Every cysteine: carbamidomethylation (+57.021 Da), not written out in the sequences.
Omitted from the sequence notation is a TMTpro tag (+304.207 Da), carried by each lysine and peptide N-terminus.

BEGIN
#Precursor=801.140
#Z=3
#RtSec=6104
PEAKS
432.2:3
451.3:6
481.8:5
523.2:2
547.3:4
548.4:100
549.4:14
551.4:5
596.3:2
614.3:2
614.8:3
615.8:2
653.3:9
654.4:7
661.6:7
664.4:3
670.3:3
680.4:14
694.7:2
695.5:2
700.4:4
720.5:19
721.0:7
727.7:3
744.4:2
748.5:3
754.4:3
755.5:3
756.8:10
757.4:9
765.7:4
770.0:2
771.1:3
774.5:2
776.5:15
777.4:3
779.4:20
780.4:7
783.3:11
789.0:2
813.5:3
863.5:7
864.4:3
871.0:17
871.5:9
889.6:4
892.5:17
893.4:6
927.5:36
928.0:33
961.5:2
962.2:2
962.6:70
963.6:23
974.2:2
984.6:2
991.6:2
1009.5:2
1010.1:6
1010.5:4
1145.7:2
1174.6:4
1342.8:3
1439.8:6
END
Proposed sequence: AGYGPLVPDPAGLLDLPK - confident, 99%
Modifications: only the fixed ones; Chemical formula: C100[13C]14H183N21[15N]4O30; Backbone bonds with an ion: 11 of 17; Protein: Secreted protein (KY5_6254c, A0A291QI61); Position in protein: 39-56; Protein's organism: Streptomyces formicae; Measured neutral mass: 2400.398 Da; Order not shown by the fragments: A1-Y3, P5-L6, P8-D9, P10-G12
Fragment ions: 451.3 (y1); 548.4 (y2); 549.4 (y2+i); 596.3 (b3); 614.3 (y9^2); 653.3 (b4); 661.6 (y3); 700.4 (b12^2); 720.5 (y11^2); 756.8 (b13^2); 770.0 (y12^2); 776.5 (y4); 777.4 (y4+i); 813.5 (b14^2); 863.5 (b6); 864.4 (b6+i); 871.0 (b15^2); 889.6 (y5); 927.5 (b16^2); 962.6 (b7); 963.6 (b7+i); 1174.6 (b9); 1439.8 (y11)

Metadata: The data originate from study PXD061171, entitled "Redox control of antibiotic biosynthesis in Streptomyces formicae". Species of origin: Streptomyces formicae. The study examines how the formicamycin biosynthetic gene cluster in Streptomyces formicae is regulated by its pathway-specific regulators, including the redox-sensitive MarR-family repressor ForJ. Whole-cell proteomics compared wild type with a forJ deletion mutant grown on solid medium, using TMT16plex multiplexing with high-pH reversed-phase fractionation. Experimental condition: material: whole-cell biomass; medium: SFM agar; time: 5 days growth. Proteins were digested with trypsin. The mass spectrometer used was Orbitrap Eclipse, with CID as the fragmentation method. MS2 resolution: low (0.5 m/z tolerance).